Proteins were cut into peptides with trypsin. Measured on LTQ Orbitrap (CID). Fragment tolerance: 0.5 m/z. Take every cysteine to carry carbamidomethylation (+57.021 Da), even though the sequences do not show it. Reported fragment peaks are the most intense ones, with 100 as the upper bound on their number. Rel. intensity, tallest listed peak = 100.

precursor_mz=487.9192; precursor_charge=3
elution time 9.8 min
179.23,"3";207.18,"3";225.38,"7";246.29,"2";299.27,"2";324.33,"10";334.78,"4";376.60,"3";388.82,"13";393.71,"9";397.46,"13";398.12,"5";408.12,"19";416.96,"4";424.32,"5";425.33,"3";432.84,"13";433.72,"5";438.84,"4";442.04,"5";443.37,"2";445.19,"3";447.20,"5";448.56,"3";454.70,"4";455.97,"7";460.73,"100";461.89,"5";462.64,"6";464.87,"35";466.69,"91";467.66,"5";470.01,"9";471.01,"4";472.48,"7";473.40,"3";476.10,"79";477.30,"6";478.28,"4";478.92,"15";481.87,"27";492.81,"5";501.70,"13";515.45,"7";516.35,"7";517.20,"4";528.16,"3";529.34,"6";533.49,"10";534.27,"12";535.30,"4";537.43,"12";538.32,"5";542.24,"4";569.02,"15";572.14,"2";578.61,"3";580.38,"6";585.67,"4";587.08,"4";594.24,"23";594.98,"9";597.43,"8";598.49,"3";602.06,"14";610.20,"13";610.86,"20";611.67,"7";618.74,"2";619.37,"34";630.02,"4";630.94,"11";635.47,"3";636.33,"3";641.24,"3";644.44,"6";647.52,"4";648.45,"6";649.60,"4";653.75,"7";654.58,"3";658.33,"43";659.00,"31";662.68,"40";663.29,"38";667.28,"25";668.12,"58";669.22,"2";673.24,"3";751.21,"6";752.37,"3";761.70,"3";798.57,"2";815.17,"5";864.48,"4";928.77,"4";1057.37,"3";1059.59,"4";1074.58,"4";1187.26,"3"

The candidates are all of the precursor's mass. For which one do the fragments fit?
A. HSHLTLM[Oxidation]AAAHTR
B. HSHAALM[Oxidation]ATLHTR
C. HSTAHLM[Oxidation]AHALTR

It's C: HSTAHLM[Oxidation]AHALTR.

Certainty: 99%
Fragment assignments:
y5 597.43
y6 668.12
y7^2+ 408.12
y8^2+ 464.87
y9^2+ 533.49
y10^2+ 569.02
y11^2+ 619.37
y12^2+ 662.68
b5 534.27
b6^2+ 324.33
b9^2+ 501.70
b10^2+ 537.43
b11^2+ 594.24
b7-H2O^2+ 388.82
b7^2+ or b4 397.46
b5 isotope 535.30
y5 isotope 598.49
y6 isotope 669.22